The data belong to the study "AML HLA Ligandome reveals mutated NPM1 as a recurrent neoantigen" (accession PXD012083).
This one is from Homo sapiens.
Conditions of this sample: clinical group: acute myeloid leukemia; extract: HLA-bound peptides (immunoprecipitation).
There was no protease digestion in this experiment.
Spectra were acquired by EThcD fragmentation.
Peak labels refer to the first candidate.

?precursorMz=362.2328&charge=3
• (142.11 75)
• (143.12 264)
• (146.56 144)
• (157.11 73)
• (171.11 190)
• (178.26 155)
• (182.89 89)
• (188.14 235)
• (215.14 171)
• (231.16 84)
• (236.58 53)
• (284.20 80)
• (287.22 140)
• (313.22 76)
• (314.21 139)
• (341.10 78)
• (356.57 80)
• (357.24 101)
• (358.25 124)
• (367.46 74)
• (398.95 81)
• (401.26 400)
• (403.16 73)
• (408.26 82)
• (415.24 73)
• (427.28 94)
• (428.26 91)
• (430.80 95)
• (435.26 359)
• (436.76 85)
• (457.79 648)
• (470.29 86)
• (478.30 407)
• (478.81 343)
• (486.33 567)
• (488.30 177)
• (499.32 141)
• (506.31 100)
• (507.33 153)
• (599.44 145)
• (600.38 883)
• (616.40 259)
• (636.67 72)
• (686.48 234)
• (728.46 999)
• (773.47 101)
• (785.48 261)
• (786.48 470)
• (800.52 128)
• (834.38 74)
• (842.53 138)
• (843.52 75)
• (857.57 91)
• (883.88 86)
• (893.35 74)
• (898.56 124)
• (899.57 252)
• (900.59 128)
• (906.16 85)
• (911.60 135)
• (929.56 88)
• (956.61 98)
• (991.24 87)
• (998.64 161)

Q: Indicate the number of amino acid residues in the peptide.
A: 11 residues.

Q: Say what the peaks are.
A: 143.12 a2; 171.11 b2; 188.14 c2; 284.20 b3; 357.24 c4-H; 358.25 c4; 401.26 y8++; 457.79 y9++; 478.30 c10++; 486.33 c5; 499.32 z10++; 507.33 y10++; 600.38 c7; 728.46 z7; 785.48 z8; 842.53 c9; 898.56 z9; 899.57 z9+H; 998.64 z10+H

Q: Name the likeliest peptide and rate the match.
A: {"AVIGKGGKNIK": "99%"}

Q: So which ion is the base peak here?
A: m/z: 728.46 | Ion: z7 | Description: the last 7 residues (KGGKNIK), charge 1+

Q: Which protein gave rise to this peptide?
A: Heterogeneous nuclear ribonucleoprotein K (HNRNPK, P61978), residues 56 to 66.

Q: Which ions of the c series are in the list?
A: c2, c4, c5, c7, c9 and c10.

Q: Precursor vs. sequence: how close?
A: The m/z calculates to 362.2328, so the error is +0.1 ppm.